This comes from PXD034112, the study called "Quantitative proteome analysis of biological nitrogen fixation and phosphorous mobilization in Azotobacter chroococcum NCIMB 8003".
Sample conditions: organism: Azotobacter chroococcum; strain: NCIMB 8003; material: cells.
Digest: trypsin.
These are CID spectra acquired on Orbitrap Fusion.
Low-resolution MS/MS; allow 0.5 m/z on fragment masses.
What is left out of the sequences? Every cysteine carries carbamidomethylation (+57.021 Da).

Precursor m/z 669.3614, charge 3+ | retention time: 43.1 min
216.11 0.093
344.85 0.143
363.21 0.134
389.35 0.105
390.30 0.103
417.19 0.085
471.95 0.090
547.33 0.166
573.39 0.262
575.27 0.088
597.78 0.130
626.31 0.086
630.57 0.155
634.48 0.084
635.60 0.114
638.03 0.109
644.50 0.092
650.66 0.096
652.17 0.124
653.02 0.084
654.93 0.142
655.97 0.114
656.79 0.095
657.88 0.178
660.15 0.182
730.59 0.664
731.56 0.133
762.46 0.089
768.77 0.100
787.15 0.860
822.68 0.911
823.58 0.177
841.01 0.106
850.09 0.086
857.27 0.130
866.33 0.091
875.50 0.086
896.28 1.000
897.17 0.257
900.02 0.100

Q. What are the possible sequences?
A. {"TNFALNAEVRSDLGKGASR": 0.99}

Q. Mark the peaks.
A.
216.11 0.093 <b2>
344.85 0.143 <y7++>
363.21 0.134 <b3>
389.35 0.105 <n/a>
390.30 0.103 <n/a>
417.19 0.085 <b4-NH3>
471.95 0.090 <b9-H2O++>
547.33 0.166 <b5>
573.39 0.262 <y11++>
575.27 0.088 <y6>
597.78 0.130 <n/a>
626.31 0.086 <n/a>
630.57 0.155 <n/a>
634.48 0.084 <n/a>
635.60 0.114 <n/a>
638.03 0.109 <y12++>
644.50 0.092 <n/a>
650.66 0.096 <n/a>
652.17 0.124 <n/a>
653.02 0.084 <n/a>
654.93 0.142 <n/a>
655.97 0.114 <n/a>
656.79 0.095 <n/a>
657.88 0.178 <n/a>
660.15 0.182 <b12++>
730.59 0.664 <y14++>
731.56 0.133 <n/a>
762.46 0.089 <n/a>
768.77 0.100 <n/a>
787.15 0.860 <y15++>
822.68 0.911 <y16++>
823.58 0.177 <n/a>
841.01 0.106 <n/a>
850.09 0.086 <n/a>
857.27 0.130 <n/a>
866.33 0.091 <n/a>
875.50 0.086 <n/a>
896.28 1.000 <y17++>
897.17 0.257 <n/a>
900.02 0.100 <n/a>

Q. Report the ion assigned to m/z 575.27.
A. The signal at m/z 575.27 corresponds to y6, namely the last 6 residues (GKGASR), charge 1+.

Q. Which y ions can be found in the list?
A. y6, y7, y11, y12, y14, y15, y16 and y17.